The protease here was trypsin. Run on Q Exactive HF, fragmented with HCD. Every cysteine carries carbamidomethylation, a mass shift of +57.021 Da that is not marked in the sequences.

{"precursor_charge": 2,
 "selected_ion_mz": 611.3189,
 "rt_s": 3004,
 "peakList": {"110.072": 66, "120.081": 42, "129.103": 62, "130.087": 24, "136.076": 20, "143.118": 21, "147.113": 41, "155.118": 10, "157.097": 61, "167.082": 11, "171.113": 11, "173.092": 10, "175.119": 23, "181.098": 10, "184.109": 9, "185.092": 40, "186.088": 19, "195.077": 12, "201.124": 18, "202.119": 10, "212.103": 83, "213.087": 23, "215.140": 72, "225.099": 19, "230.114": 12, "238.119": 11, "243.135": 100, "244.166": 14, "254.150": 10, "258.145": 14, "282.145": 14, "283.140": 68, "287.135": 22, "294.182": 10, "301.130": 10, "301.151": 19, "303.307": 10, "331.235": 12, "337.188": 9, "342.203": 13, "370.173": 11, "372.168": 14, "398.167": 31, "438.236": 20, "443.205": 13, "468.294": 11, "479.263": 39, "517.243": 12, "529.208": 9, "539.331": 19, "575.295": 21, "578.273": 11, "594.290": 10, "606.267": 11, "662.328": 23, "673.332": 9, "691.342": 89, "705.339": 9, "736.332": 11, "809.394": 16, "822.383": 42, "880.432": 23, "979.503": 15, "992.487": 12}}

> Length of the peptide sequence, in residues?
Residues: 10.

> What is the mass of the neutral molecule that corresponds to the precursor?
The calculation (m/z − 1.00728) × 2 returns 1220.623 Da.

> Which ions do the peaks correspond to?
243.135 = b2, 215.140 = a2, 110.072 = imm(H), 129.103 = y1-H2O, 120.081 = imm(F), 147.113 = y1, 130.087 = y1-NH3, 880.432 = y7, 662.328 = y5, 575.295 = y4, 438.236 = y3, 136.076 = imm(Y), 809.394 = y6, 979.503 = y8, 372.168 = internal FSH, 258.145 = y2-NH3, 342.203 = b3, 443.205 = internal AFSH

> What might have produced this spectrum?
LEVAFSHYQK, probability 99%

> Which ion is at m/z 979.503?
m/z 979.503: y8, the last 8 residues (VAFSHYQK), charge 1+.

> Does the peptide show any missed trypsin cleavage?
No missed cleavages.